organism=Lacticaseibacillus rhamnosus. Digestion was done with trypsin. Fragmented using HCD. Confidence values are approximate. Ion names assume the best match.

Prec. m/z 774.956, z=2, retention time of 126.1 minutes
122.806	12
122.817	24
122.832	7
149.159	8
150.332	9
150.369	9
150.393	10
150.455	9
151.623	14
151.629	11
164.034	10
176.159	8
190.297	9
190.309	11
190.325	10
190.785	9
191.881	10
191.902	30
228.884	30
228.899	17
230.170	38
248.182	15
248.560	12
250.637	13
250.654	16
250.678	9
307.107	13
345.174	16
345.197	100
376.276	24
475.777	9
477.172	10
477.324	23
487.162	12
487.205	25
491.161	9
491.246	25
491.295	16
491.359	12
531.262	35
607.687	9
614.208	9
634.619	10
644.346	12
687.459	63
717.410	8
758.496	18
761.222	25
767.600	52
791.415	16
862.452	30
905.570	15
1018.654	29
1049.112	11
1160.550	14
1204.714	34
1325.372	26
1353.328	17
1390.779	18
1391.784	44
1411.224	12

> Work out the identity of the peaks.
376.276	y1
477.324	y2
687.459	y4
758.496	y5
905.570	y6
1018.654	y7
1204.714	y9
345.197	b1
531.262	b3
644.346	b4
791.415	b5
862.452	b6
230.170	intact tag

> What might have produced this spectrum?
[TMT6plex]-N[Deamidated]ADLFAPITK[TMT6plex], 0.99

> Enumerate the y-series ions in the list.
y1, y2, y4, y5, y6, y7 and y9.

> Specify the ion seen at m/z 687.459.
m/z 687.459 is identified as y4, representing the last 4 residues (PITK), charge 1+.

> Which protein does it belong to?
Acetolactate synthase AlsS (CYJ91_14105, A0AAP8IYS6), residues 123 to 132; the same sequence is also encoded elsewhere (other genes: 2).